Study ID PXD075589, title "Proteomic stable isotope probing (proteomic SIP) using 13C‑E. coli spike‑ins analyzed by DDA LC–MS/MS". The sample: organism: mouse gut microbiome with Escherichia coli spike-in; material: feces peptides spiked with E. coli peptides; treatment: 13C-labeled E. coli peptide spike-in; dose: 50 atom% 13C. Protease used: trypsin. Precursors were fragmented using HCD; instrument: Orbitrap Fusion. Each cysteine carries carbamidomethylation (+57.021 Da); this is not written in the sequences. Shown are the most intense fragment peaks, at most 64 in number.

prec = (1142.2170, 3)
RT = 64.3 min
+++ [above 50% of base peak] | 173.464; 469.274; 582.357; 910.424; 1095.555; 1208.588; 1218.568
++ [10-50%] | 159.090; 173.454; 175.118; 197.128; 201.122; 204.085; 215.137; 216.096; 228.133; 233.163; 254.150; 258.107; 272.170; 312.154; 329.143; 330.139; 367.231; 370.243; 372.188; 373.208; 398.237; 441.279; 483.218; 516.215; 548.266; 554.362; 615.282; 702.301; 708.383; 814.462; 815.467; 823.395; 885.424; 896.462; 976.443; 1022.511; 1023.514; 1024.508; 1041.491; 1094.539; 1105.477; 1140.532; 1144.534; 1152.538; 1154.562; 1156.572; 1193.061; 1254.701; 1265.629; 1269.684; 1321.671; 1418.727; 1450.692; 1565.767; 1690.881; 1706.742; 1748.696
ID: TNNWVNRPPTLM(ox)EQYNEINAISTACSSGLK [fairly confident, 90%]
PTMs: oxidation on M12
Backbone bonds with an ion: 12 of 29
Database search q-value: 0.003
Neutral mass: 3423.629 Da
Explained peaks:
- 159.090: immonium W
- 216.096: b2
- 330.139: b3
- 373.208: internal-AIST
- 516.215: b4
- 615.282: b5
- 823.395: y8
- 885.424: b7
- 910.424: y9
- 1023.514: y10
- 1024.508: y10 iso1
- 1094.539: y11
- 1193.061: b20-NH3^2
- 1208.588: y12
- 1321.671: y13
- 1450.692: y14